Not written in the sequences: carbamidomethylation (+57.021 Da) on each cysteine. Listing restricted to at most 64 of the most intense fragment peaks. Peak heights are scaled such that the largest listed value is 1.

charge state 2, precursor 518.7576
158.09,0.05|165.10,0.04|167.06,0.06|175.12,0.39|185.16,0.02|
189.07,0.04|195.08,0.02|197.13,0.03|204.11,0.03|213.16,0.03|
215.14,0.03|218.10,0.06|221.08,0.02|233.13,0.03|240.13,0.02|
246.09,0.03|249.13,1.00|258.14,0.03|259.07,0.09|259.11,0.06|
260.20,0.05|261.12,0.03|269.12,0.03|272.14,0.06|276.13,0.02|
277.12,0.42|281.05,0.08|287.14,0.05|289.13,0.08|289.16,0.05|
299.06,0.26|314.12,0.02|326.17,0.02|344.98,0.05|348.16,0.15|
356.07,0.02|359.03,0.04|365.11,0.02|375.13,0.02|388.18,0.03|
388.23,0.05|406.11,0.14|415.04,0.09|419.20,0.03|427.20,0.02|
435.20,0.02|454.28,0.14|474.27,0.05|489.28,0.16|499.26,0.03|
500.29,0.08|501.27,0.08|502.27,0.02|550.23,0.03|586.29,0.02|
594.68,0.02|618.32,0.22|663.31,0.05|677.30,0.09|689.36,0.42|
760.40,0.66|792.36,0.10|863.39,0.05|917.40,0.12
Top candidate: M[+31.9898]LAAESINR
Conf.: 85%
PTMs: dioxidation on M1
Elemental formula: C41H73N13O16S
Theoretical neutral mass: 1035.5019 Da
Explained intensity: 58%
Bond coverage: 6 of 8
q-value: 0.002
Source protein: Serine-protein kinase ATM (ATM, Q13315)
Position in protein: 1087-1095
Species: Homo sapiens
Order not shown by the fragments: M1-L2, S6-I7
Peak identities: y1 at 175.12; y2 at 289.16; y4 at 489.28; y5 at 618.32; y6 at 689.36; y7 at 760.40; b2 at 277.12; b3 at 348.16; b4 at 419.20; y1-NH3 at 158.09; y2-NH3 at 272.14; b2-H2O at 259.11; a2 at 249.13

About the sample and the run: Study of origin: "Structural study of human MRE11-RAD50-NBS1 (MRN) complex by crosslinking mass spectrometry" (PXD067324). The sample originates from Homo sapiens. Crosslinking mass spectrometry of purified recombinant human MRE11-RAD50-NBS1 (MRN) complex bound to DNA in the presence of ATM, to support cryo-EM structural models of DNA end sensing. One crosslinked gel sample was injected twice with two stepped collision energy settings. The sample: material: purified recombinant MRN complex with ATM and DNA; strain: Expi293F (expression host); treatment: BS3 crosslinking with 80 bp dsDNA, ATP and ATM; extract: in-gel trypsin digest. Cleaved with trypsin. MS/MS acquired on Orbitrap Exploris 480. Where isotope peaks gave a fragment's charge, it was converted to its singly charged m/z.